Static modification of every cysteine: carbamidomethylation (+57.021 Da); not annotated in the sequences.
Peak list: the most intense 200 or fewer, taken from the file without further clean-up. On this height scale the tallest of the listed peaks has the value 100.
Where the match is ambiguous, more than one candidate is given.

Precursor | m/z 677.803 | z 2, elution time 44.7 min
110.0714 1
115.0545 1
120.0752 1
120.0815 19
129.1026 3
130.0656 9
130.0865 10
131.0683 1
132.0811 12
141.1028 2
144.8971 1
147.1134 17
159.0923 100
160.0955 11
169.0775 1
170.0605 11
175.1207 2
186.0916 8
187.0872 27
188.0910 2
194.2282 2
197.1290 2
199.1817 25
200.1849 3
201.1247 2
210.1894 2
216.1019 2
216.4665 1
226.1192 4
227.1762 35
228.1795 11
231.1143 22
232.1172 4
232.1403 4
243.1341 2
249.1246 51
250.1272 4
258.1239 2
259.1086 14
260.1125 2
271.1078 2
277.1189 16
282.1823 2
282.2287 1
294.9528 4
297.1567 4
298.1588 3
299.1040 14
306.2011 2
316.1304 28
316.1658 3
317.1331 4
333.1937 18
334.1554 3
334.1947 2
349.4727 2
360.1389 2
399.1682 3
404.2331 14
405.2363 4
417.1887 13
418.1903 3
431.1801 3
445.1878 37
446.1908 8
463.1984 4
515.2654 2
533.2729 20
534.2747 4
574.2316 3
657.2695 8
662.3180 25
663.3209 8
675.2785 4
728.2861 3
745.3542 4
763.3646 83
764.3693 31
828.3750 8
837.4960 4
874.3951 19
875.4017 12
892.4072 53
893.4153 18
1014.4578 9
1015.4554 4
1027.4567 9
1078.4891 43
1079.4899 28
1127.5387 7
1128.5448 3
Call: EFWETEEAWK
Posterior probability: 99%
Modified residues: none | Calculated mass: 1353.5877 Da | Cleavages seen: 8 of 9 | Protein: N-terminal EF-hand calcium-binding protein 2 (NECAB2, Q7Z6G3) | Protein positions: 337-346 | Protein's organism: Homo sapiens
Peak annotations: 120.0815 [imm. F] | 129.1026 [y1-18] | 130.0865 [y1-17] | 147.1134 [y1] | 159.0923 [imm. W] | 160.0955 [imm. W isotope] | 249.1246 [a2] | 250.1272 [a2 isotope] | 258.1239 [AW internal] | 259.1086 [b2-18] | 260.1125 [b2-18 isotope] | 277.1189 [b2] | 316.1304 [WE internal] | 316.1658 [y2-17] | 317.1331 [WE internal isotope] | 333.1937 [y2] | 334.1554 [FW internal] | 334.1947 [y2 isotope] | 360.1389 [ETE internal] | 404.2331 [y3] | 405.2363 [y3 isotope] | 431.1801 [TEEA internal] | 445.1878 [b3-18] | 446.1908 [b3-18 isotope] | 463.1984 [b3] | 515.2654 [y4-18] | 533.2729 [y4] | 534.2747 [y4 isotope] | 574.2316 [b4-18] | 662.3180 [y5] | 663.3209 [y5 isotope] | 675.2785 [b5-18] | 745.3542 [y6-18] | 763.3646 [y6] | 764.3693 [y6 isotope] | 874.3951 [y7-18] | 875.4017 [y7-18 isotope] | 892.4072 [y7] | 893.4153 [y7 isotope] | 1078.4891 [y8] | 1079.4899 [y8 isotope]

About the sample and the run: Organism(s): Homo sapiens. Precursor fragmentation: HCD.